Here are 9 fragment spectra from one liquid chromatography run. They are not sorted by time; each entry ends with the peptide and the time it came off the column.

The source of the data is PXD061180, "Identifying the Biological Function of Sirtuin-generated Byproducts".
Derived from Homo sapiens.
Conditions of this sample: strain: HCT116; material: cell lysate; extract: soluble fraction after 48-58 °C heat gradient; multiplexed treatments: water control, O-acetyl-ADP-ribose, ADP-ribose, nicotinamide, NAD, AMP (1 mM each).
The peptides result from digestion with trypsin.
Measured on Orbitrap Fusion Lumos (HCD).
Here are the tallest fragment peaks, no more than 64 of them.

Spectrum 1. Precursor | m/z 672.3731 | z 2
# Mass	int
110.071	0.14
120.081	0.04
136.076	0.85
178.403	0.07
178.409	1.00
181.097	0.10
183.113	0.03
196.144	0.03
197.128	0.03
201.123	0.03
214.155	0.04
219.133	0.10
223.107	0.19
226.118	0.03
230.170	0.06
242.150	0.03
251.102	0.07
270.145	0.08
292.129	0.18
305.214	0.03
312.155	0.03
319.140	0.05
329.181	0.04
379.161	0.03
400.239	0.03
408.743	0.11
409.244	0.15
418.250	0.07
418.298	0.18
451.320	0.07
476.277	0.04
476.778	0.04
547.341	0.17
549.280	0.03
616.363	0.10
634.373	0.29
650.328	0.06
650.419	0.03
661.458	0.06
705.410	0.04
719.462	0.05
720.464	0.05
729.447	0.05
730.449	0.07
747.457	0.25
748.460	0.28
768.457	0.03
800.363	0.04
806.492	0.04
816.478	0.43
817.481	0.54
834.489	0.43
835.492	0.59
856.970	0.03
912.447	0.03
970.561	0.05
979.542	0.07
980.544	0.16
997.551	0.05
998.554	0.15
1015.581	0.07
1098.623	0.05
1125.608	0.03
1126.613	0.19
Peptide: (tmtpro)-LESLSYQLS
Estimated confidence: almost certain, 99%
Close rivals: none
Peak annotations: {"219.133": "y2", "418.298": "b1", "547.341": "b2", "634.373": "b3", "747.457": "b4", "834.489": "b5", "997.551": "b6", "1125.608": "b7", "201.123": "y2-H2O", "329.181": "y3-H2O", "616.363": "b3-H2O", "729.447": "b4-H2O", "816.478": "b5-H2O", "979.542": "b6-H2O", "719.462": "a4", "806.492": "a5", "379.161": "int. SYQ", "136.076": "imm Y", "305.214": "cleaved tag"}
Retention time: 61.9 min

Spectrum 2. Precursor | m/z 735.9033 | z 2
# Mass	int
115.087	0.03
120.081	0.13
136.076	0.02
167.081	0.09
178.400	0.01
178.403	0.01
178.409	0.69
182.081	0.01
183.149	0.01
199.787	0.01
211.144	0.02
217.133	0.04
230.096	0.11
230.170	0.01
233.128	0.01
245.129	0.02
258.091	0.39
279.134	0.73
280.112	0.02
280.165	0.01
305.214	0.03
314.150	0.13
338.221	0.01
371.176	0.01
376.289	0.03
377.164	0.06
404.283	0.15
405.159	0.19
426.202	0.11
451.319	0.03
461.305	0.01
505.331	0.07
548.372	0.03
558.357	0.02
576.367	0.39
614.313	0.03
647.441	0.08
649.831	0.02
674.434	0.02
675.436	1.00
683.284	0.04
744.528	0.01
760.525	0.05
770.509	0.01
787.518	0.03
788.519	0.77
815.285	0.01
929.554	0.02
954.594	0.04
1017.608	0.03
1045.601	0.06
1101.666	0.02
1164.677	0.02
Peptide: (tmtpro)-VTAVIPC(cam)FPY
Estimated confidence: almost certain, 99%
Close rivals: none
Peak annotations: {"182.081": "y1", "279.134": "y2", "426.202": "y3", "683.284": "y5", "404.283": "b1", "505.331": "b2", "576.367": "b3", "675.436": "b4", "788.519": "b5", "1045.601": "b7", "558.357": "b3-H2O", "770.509": "b5-H2O", "376.289": "a1", "548.372": "a3", "647.441": "a4", "760.525": "a5", "1017.608": "a7", "183.149": "int. IP-CO", "211.144": "int. IP", "217.133": "int. FP-CO", "230.096": "int. PC(cam)-CO", "245.129": "int. FP", "258.091": "int. PC(cam)", "371.176": "int. IPC(cam)", "405.159": "int. PC(cam)F", "120.081": "imm F", "136.076": "imm Y", "305.214": "cleaved tag"}
Retention time: 84.6 min

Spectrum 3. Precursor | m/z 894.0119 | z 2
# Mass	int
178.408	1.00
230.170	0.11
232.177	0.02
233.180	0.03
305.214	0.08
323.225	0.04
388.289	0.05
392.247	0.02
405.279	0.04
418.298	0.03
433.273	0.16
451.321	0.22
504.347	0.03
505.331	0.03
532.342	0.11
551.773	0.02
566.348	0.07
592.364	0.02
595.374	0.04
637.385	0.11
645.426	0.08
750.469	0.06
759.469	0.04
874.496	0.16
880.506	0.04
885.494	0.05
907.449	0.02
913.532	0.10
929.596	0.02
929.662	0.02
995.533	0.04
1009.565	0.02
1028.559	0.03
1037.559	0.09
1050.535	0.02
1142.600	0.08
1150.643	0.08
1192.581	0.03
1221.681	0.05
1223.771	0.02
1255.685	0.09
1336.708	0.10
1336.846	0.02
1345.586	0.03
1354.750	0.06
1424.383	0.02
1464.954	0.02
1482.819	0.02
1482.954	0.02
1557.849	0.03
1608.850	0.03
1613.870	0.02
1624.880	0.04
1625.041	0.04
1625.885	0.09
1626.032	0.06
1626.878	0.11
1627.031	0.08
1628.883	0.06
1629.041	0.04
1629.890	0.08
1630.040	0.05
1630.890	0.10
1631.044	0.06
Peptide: (tmtpro)-QVLNDYLADK(tmtpro)
Estimated confidence: almost certain, 99%
Close rivals: none
Peak annotations: {"451.321": "y1", "566.348": "y2", "637.385": "y3", "750.469": "y4", "913.532": "y5", "1028.559": "y6", "1142.600": "y7", "1255.685": "y8", "1354.750": "y9", "433.273": "b1", "532.342": "b2", "645.426": "b3", "759.469": "b4", "874.496": "b5", "1037.559": "b6", "1150.643": "b7", "1221.681": "b8", "1336.708": "b9", "405.279": "a1", "504.347": "a2", "1009.565": "a6", "885.494": "p-NH3^2+", "305.214": "cleaved tag"}
Retention time: 49.6 min

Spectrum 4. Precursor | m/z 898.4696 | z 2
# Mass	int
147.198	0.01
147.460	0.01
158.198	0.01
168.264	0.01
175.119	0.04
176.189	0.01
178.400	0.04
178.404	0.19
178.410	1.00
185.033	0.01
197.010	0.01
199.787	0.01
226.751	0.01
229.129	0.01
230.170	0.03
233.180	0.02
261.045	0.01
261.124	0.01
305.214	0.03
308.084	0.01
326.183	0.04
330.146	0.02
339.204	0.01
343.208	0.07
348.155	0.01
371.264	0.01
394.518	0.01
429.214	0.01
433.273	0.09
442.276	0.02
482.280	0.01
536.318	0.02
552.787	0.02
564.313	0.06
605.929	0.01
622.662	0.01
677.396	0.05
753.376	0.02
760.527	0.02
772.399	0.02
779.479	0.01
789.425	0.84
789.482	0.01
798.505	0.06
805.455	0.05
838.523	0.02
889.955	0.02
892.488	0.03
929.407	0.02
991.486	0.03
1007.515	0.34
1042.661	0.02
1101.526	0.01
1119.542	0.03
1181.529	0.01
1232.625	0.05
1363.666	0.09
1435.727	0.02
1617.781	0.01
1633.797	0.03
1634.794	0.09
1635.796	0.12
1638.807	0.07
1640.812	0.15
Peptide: (tmtpro)-QMLQSDPYSVPAR
Estimated confidence: almost certain, 99%
Close rivals: none
Peak annotations: {"175.119": "y1", "343.208": "y3", "442.276": "y4", "789.425": "y7", "991.486": "y9", "1119.542": "y10", "1232.625": "y11", "1363.666": "y12", "433.273": "b1", "564.313": "b2", "677.396": "b3", "805.455": "b4", "892.488": "b5", "1007.515": "b6", "229.129": "y2-NH3", "326.183": "y3-NH3", "772.399": "y7-NH3", "1101.526": "y10-H2O", "1435.727": "b10-H2O", "536.318": "a2", "889.955": "p-NH3^2+", "261.124": "int. PY", "330.146": "int. PYS-H2O", "348.155": "int. PYS", "305.214": "cleaved tag"}
Retention time: 27.1 min

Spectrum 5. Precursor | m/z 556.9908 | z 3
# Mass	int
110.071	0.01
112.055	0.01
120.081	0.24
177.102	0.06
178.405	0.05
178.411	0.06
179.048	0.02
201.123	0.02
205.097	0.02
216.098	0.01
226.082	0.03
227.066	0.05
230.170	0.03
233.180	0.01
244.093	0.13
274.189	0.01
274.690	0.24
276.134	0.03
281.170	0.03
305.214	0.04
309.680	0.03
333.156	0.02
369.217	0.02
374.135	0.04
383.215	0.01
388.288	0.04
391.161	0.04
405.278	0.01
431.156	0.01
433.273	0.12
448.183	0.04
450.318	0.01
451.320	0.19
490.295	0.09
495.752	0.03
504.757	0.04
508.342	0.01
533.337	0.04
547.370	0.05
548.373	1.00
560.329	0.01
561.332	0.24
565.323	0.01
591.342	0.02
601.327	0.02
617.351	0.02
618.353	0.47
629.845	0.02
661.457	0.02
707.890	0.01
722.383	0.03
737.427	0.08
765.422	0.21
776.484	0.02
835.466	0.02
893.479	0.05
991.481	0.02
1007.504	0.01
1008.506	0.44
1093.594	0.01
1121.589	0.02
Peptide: (tmtpro)-QGAGFQDIPK(tmtpro)
Estimated confidence: almost certain, 99%
Close rivals: none
Peak annotations: {"451.320": "y1", "548.373": "y2", "274.690": "y2^2+", "661.457": "y3", "776.484": "y4", "433.273": "b1", "490.295": "b2", "561.332": "b3", "618.353": "b4", "765.422": "b5", "893.479": "b6", "1008.506": "b7", "1121.589": "b8", "601.327": "b4-NH3", "991.481": "b7-NH3", "405.278": "a1", "533.337": "a3", "737.427": "a5", "1093.594": "a8", "177.102": "int. GF-CO", "205.097": "int. GF", "216.098": "int. QD-CO", "244.093": "int. QD", "276.134": "int. FQ", "333.156": "int. GFQ", "391.161": "int. FQD", "448.183": "int. GFQD", "120.081": "imm F", "305.214": "cleaved tag"}
Retention time: 30.5 min

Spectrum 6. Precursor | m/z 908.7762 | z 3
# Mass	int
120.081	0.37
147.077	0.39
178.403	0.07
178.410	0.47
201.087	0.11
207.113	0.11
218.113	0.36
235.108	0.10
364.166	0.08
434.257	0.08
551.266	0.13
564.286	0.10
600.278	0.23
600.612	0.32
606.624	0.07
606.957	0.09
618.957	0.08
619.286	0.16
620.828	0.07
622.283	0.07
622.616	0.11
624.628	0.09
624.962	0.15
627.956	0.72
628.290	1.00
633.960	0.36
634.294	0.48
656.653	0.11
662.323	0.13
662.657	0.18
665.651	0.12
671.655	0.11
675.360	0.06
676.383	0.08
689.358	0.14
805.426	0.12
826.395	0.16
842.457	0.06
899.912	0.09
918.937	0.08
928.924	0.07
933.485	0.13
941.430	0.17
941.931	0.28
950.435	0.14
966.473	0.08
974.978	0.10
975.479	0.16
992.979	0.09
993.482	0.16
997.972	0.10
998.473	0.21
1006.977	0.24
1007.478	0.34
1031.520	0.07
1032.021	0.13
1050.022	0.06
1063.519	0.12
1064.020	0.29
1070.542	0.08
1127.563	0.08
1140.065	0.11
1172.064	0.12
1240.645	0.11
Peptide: (tmtpro)-ELEEQHGIHC(cam)NM(ox)TLLFSFAQ
Estimated confidence: almost certain, 99%
Close rivals: none
Peak annotations: {"147.077": "y1", "218.113": "y2", "434.257": "b1", "676.383": "b3", "805.426": "b4", "933.485": "b5", "1070.542": "b6", "1127.563": "b7", "564.286": "b7^2+", "1240.645": "b8", "620.828": "b8^2+", "689.358": "b9^2+", "826.395": "b11^2+", "899.912": "b12^2+", "950.435": "b13^2+", "1006.977": "b14^2+", "1063.519": "b15^2+", "201.087": "y2-NH3", "941.430": "b13-H2O^2+", "941.931": "b13-NH3^2+", "997.972": "b14-H2O^2+", "998.473": "b14-NH3^2+", "1172.064": "b17-NH3^2+", "120.081": "imm F", "1007.478": "b14^2+ M+1", "1064.020": "b15^2+ M+1"}
Retention time: 69.3 min

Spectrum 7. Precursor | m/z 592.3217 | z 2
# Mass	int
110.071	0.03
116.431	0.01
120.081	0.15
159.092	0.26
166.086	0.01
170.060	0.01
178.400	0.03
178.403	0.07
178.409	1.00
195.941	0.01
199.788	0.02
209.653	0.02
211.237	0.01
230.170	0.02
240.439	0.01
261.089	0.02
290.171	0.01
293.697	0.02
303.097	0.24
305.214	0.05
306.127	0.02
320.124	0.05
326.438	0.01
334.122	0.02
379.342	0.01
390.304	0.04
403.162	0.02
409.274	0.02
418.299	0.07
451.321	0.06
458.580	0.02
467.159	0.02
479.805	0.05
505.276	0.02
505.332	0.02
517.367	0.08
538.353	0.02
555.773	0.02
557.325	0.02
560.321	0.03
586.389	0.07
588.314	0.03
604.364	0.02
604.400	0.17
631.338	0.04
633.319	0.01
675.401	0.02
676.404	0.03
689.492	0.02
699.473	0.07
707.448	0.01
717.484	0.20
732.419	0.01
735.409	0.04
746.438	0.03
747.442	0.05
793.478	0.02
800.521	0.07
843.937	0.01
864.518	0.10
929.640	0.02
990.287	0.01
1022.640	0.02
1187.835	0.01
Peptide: (tmtpro)-IVSLM(ox)WD
Estimated confidence: almost certain, 98%
Close rivals: none
Peak annotations: {"320.124": "y2", "467.159": "y3", "418.299": "b1", "517.367": "b2", "604.400": "b3", "717.484": "b4", "864.518": "b5", "403.162": "y3-CH4SO", "586.389": "b3-H2O", "699.473": "b4-H2O", "800.521": "b5-CH4SO", "390.304": "a1", "689.492": "a4", "560.321": "p-CH4SO^2+", "159.092": "imm W", "305.214": "cleaved tag"}
Retention time: 80.7 min

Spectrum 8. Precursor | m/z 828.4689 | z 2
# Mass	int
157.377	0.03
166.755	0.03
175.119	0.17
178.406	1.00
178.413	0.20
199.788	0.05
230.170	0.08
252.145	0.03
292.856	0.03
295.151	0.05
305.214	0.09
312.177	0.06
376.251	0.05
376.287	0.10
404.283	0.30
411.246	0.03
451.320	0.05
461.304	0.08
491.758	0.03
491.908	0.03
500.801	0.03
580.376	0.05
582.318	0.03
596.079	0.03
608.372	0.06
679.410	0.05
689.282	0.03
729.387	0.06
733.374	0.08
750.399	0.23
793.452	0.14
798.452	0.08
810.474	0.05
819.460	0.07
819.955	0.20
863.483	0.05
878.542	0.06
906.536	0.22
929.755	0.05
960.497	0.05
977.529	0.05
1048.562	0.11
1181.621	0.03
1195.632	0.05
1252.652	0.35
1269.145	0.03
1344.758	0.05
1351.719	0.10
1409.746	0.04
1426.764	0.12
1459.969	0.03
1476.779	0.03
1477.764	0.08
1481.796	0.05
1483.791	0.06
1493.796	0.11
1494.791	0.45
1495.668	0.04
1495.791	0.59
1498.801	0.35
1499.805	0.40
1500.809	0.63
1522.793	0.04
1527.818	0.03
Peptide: (tmtpro)-VGFANLPNQVHR
Estimated confidence: almost certain, 99%
Close rivals: none
Peak annotations: {"175.119": "y1", "312.177": "y2", "411.246": "y3", "750.399": "y6", "863.483": "y7", "977.529": "y8", "1048.562": "y9", "1195.632": "y10", "1252.652": "y11", "404.283": "b1", "461.304": "b2", "608.372": "b3", "679.410": "b4", "793.452": "b5", "906.536": "b6", "1344.758": "b10", "295.151": "y2-NH3", "733.374": "y6-NH3", "960.497": "y8-NH3", "376.287": "a1", "580.376": "a3", "878.542": "a6", "819.460": "p-H2O^2+", "819.955": "p-NH3^2+", "305.214": "cleaved tag"}
Retention time: 28.6 min

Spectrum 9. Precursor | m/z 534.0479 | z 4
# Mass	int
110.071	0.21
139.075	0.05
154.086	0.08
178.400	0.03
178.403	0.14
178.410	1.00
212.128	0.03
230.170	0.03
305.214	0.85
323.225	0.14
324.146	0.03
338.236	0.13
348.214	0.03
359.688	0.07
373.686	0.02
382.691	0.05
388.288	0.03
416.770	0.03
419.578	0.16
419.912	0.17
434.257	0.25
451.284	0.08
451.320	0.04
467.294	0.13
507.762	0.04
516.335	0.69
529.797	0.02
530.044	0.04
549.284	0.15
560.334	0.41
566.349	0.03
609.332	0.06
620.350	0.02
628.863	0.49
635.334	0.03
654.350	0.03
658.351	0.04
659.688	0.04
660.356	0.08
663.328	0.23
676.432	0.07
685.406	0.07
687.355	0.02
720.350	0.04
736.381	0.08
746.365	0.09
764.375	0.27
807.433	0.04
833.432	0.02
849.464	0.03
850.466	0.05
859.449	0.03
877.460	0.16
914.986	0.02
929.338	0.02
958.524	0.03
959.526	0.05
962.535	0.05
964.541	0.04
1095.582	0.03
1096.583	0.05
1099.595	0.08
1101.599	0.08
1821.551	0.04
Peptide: (tmtpro)-EDNTIHWTRPQK(tmtpro)
Estimated confidence: almost certain, 99%
Close rivals: none
Peak annotations: {"451.320": "y1", "676.432": "y3", "416.770": "y4^2+", "467.294": "y5^2+", "560.334": "y6^2+", "628.863": "y7^2+", "419.578": "y7^3+", "685.406": "y8^2+", "850.466": "y11^2+", "434.257": "b1", "549.284": "b2", "663.328": "b3", "764.375": "b4", "877.460": "b5", "507.762": "b6^2+", "620.350": "y7-NH3^2+", "746.365": "b4-H2O", "859.449": "b5-H2O", "635.334": "a3", "736.381": "a4", "849.464": "a5", "529.797": "p-NH3^4+", "110.071": "imm H", "305.214": "cleaved tag", "419.912": "y7^3+ M+1", "530.044": "p-NH3^4+ M+1"}
Retention time: 14.1 min